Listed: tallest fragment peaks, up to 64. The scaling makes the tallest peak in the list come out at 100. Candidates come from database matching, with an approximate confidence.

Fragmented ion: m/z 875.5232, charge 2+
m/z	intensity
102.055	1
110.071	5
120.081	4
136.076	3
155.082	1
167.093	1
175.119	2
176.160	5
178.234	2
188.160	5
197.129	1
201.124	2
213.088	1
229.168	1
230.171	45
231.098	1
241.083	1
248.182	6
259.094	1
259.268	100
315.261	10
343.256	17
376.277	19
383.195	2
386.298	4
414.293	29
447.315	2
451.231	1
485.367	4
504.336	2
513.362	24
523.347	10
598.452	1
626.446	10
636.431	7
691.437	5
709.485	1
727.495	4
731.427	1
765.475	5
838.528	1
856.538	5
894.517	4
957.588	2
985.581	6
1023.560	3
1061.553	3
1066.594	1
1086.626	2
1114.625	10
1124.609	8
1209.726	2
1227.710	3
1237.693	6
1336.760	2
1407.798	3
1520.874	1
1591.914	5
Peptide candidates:
- [TMT6plex]-LAVITEEELFK[TMT6plex] [almost certain]
PTMs: a TMT 6/10/11-plex tag on the N-terminus and a TMT 6/10/11-plex tag on K11; Formula: C76[13C]8H138N14[15N]2O23; Explained intensity: 62%; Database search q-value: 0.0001; Protein: Transcription-repair-coupling factor (mfd, P37474); Observed mass: 1749.032 Da
Labelled peaks:
376.277 → y1
523.347 → y2
636.431 → y3
765.475 → y4
894.517 → y5
1023.560 → y6
1124.609 → y7
1237.693 → y8
1336.760 → y9
1407.798 → y10
343.256 → b1
414.293 → b2
513.362 → b3
626.446 → b4
727.495 → b5
856.538 → b6
985.581 → b7
1114.625 → b8
1227.710 → b9
709.485 → b5-H2O
838.528 → b6-H2O
315.261 → a1
386.298 → a2
485.367 → a3
598.452 → a4
957.588 → a7
1086.626 → a8
213.088 → int(TE-H2O)
231.098 → int(TE)
241.083 → int(EE-H2O)
259.094 → int(EE)
102.055 → immonium E
120.081 → immonium F
230.171 → intact tag

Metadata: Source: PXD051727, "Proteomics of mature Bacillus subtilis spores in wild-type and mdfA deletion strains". The biological source of the sample is Bacillus subtilis PY79. Recorded for this sample: strain: PY79; material: mature spores; extract: high pH reversed-phase peptide fraction; fraction: 4. Protein digestion was performed with trypsin. For these measurements the instrument was Orbitrap Fusion.